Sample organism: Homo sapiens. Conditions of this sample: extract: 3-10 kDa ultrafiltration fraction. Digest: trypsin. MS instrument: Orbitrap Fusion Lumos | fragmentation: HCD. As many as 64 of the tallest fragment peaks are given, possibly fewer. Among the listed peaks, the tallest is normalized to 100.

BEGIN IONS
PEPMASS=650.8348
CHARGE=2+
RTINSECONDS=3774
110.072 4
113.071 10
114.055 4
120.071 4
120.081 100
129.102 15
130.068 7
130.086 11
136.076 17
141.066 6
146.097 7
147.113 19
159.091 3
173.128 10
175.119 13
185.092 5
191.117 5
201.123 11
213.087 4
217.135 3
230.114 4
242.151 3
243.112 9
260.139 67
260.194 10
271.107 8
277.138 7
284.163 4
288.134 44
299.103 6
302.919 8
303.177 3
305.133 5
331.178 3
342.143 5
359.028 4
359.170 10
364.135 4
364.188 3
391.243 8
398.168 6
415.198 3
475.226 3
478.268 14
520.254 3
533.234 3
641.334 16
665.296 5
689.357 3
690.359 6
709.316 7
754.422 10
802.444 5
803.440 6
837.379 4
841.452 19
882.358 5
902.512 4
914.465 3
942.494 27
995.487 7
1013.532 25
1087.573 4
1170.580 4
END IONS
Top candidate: [Delta:H(2)C(2)]-NFATSLYSMIK
Confidence: 75%
Observed mass: 1299.655 Da
Marked peaks: 120.081 Imm-F | 260.139 a2 | 288.134 b2 | 942.494 y8 | 1013.532 y9 | 147.113 y1 | 841.452 y7 | 136.076 Imm-Y | 641.334 y5 | 129.102 y1-H2O | 478.268 y4 | 130.086 y1-NH3 | 201.123 SL internal | 173.128 SL-CO internal | 260.194 y2 | 359.170 b3 | 754.422 y6 | 113.071 a1 | 391.243 y3 | 271.107 b2-NH3 | 141.066 b1 | 342.143 b3-NH3 | 364.188 SLY internal | 331.178 a3